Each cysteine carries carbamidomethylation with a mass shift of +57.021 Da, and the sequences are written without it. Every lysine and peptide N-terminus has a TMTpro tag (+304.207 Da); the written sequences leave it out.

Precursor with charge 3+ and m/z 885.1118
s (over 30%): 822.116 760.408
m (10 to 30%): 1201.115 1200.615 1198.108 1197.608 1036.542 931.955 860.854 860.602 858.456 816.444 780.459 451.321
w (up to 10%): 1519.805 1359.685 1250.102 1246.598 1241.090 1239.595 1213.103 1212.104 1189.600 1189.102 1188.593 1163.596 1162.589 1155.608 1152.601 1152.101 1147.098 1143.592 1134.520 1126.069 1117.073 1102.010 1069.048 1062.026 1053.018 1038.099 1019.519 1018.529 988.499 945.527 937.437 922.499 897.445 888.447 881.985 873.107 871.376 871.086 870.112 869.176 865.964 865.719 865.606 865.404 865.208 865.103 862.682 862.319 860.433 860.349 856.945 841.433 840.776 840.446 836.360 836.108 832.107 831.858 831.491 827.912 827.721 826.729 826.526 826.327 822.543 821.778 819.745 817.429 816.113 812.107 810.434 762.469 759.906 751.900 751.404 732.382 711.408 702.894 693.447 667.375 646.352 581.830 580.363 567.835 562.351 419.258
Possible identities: {"NTFLPREEIDNCS(ph)IEK": "99%"}
Modifications: phosphorylation on S13 | Elemental formula: C99[13C]14H184N25[15N]4O39PS | Bond coverage: 12 of 15 | Protein: Histone-lysine N-methyltransferase, H3 lysine-4 specific (PF3D7_1221000, Q8I5K3) | Residues: 2000-2015 | Precursor neutral mass: 2652.314 Da | Stretches of unproven order: T2-F3, P5-E7
Peak labels:
- 451.321: y(1)
- 580.363: y(2)
- 693.447: y(3)
- 1134.520: y(6)
- 937.437: y(12)(2+)
- 419.258: b(1)
- 667.375: b(3)
- 780.459: b(4)
- 581.830: b(7)(2+)
- 646.352: b(8)(2+)
- 702.894: b(9)(2+)
- 1519.805: b(10)
- 760.408: b(10)(2+)
- 817.429: b(11)(2+)
- 897.445: b(12)(2+)
- 1102.010: b(15)(2+)
- 562.351: y(2)-H2O
- 762.469: y(4)-H3PO4
- 922.499: y(5)-H3PO4
- 1036.542: y(6)-H3PO4
- 1018.529: y(14)-H3PO4(2+)
- 1069.048: y(15)-H3PO4(2+)
- 751.404: b(10)-H2O(2+)
- 751.900: b(10)-NH3(2+)
- 888.447: b(12)-H2O(2+)
- 931.955: b(13)-H3PO4(2+)
- 988.499: b(14)-H3PO4(2+)
- 1053.018: b(15)-H3PO4(2+)

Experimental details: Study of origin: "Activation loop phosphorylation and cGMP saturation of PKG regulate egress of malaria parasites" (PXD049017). Sample species: Plasmodium falciparum 3D7. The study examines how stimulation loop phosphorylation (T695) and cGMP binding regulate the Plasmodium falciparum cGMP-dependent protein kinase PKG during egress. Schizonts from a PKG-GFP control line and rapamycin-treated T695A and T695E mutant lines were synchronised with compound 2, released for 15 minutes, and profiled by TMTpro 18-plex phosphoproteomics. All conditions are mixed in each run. Experimental condition: strain: 3D7; material: schizonts; treatment: compound 2 for 2 h then washout for 15 min; extract: phosphopeptides (SMOAC TiO2 and Fe-NTA), high pH reversed-phase fraction; tmt mix: PKG-GFP control, pkg T695A and pkg T695E lines (rapamycin treated), 3 biological x 2 technical replicates; fraction: 4. Digestion of the proteins employed trypsin. Measured on Orbitrap Eclipse (CID).